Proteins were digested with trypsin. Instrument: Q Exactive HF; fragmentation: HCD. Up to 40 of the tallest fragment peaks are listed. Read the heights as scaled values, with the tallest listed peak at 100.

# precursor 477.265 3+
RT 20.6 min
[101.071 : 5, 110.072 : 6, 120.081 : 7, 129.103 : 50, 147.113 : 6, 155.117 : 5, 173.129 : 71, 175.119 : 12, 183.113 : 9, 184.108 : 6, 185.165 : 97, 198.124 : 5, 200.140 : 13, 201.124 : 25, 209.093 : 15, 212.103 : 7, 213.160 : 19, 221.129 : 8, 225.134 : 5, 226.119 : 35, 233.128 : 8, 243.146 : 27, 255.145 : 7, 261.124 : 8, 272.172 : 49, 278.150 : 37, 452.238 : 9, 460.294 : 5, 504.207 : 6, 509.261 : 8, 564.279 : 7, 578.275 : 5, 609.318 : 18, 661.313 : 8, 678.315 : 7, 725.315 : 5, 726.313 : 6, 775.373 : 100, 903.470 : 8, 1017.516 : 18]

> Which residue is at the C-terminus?
Arginine, R.

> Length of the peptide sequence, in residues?
12 residues long.

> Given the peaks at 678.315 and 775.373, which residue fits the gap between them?
They sit 97.058 apart, and that matches proline (P) (residue mass 97.053).

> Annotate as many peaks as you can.
y6: 775.373
a2: 185.165
int. VT-28: 173.129
y2: 272.172
int. NK: 243.146
int. VT: 201.124
b2: 213.160
y8: 1017.516
y10^2: 609.318
y1: 175.119
y7^2: 452.238
int. VT-18: 183.113
y7: 903.470
y8^2: 509.261
int. PN: 212.103
y5: 678.315
y2-17: 255.145
y4: 564.279
int. PNYE: 504.207
int. PN-28: 184.108

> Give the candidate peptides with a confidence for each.
LVTVNKPNYEPR (prob. 99%)